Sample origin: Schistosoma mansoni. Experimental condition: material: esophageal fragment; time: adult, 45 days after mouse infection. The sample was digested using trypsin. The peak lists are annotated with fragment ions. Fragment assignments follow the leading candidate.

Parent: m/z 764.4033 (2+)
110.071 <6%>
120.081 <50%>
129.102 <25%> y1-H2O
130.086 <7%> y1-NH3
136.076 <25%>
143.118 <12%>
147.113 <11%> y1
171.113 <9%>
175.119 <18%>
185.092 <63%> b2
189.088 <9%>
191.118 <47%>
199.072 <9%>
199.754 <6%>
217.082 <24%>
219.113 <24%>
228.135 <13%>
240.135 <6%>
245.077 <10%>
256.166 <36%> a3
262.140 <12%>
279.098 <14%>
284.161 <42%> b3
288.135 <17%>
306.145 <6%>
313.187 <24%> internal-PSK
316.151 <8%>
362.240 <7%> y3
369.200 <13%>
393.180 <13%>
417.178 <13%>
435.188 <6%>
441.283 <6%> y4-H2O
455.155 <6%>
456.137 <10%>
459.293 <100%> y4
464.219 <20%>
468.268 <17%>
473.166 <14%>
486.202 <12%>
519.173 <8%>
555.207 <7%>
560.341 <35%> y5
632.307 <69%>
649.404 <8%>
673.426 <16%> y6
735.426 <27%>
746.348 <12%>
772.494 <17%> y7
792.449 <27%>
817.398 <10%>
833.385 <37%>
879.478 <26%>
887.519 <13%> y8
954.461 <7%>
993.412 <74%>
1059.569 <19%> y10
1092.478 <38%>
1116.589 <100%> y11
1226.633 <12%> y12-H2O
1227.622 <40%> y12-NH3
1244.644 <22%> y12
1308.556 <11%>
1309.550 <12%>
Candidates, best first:
#1 (+42.01)-AAVQGGDDVLTPSKK: 0.99
Mods: acetylation on the N-terminus
Theoretical neutral mass: 1526.7940 Da
Mass error: -1.3 ppm
Share of listed intensity explained: 42%
Backbone bonds with an ion: 11 of 14
Observed mass: 1526.792 Da